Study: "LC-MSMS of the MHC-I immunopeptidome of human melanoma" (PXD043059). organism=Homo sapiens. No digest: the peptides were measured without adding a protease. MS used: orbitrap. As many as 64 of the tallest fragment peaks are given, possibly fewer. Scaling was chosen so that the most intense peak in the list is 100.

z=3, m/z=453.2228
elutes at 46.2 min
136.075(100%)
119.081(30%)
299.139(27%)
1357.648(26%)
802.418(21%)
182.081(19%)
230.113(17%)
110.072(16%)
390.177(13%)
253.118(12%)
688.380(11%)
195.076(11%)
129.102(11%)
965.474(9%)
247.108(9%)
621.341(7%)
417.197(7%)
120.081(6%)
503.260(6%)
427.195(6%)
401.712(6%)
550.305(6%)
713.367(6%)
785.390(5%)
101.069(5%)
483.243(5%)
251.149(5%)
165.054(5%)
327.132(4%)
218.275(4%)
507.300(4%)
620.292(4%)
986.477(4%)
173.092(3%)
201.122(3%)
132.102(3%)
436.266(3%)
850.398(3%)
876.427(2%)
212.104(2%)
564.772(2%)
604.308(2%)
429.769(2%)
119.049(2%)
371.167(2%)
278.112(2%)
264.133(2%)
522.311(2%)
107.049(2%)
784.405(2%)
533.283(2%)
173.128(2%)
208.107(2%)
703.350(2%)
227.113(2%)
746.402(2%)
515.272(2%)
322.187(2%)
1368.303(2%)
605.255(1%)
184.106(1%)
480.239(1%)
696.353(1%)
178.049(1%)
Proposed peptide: TQYYNGKIHAY
How sure: 0.99
PTMs: none
Chemical formula: C63H88N16O18
Monoisotopic mass: 1356.6463 Da
Mass error: +0.2 ppm
Cleavages seen: 8 of 10
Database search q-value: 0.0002
Protein: U5 small nuclear ribonucleoprotein 200 kDa helicase (SNRNP200, O75643)
Location: 1666-1676
Observed mass: 1356.647 Da
Stretches of unproven order: T1-Q2, G6-K7
Peak labels: imm Q at 101.069 | imm H at 110.072 | imm Y at 136.075 | y(1) at 182.081 | b(2)-H2O at 212.104 | b(2) at 230.113 | IH internal at 251.149 | y(2) at 253.118 | YN internal at 278.112 | YY-CO internal at 299.139 | IHA internal at 322.187 | YY internal at 327.132 | y(3) at 390.177 | y(7)²⁺ at 401.712 | GKIH internal at 436.266 | y(8)²⁺ at 483.243 | y(4) at 503.260 | y(9)²⁺ at 564.772 | y(10)-NH3²⁺ at 620.292 | y(6) at 688.380 | y(7)-NH3 at 785.390 | y(7) at 802.418 | y(8) at 965.474 | precursor at 1357.648